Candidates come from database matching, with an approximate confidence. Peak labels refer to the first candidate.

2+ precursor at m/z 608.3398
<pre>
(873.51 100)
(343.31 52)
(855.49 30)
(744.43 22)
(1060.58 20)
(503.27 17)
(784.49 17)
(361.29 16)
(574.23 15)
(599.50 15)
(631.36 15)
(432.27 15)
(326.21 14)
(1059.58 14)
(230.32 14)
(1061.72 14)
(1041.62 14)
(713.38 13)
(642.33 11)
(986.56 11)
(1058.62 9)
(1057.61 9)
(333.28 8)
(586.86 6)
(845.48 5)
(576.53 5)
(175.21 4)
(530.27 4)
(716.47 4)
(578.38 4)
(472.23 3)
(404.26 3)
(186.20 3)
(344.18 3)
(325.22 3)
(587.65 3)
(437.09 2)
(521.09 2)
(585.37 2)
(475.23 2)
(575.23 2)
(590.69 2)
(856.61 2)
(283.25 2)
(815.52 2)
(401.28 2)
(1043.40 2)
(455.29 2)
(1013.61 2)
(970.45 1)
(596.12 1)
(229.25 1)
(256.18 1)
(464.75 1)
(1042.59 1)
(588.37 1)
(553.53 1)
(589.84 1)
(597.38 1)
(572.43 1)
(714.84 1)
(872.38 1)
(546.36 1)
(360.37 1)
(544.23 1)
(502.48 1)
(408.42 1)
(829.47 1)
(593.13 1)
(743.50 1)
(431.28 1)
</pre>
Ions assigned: 175.21 y1, 325.22 y3-H2O, 326.21 y3-NH3, 333.28 a1, 343.31 y3, 361.29 b1, 404.26 a2, 432.27 b2, 472.23 y4, 475.23 a3, 503.27 b3, 574.23 b4, 575.23 b4 iso1, 585.37 y5, 599.50 p-H2O(2+), 631.36 b5, 642.33 y6, 713.38 y7, 716.47 a6, 744.43 b6, 784.49 y8, 845.48 a7, 855.49 y9, 856.61 y9 iso1, 873.51 b7, 1041.62 b9, 1042.59 b9 iso1
ID: (tmt)-MAAAGIEPAR
Chance of being right: 99%
Modifications: a TMT 6/10/11-plex tag on the N-terminus; Elemental formula: C49[13C]4H91N14[15N]O15S; Calculated monoisotopic mass: 1214.6644 Da; Share of listed intensity explained: 72%; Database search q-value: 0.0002; Source protein: F-box domain-containing protein (PAPYR_1575, A0ABQ8UTY9); Location: 214-223; Species: Paratrimastix pyriformis; Neutral mass: 1214.665 Da; Residues the ladder does not order: P8-A9

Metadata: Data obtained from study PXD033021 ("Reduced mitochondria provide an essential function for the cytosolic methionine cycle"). The sample was taken from Paratrimastix pyriformis. The digest was prepared with trypsin. Peptides were fragmented with CID and the spectra were recorded on Orbitrap Fusion. Fragment masses are of low resolution, good to about 0.5 m/z.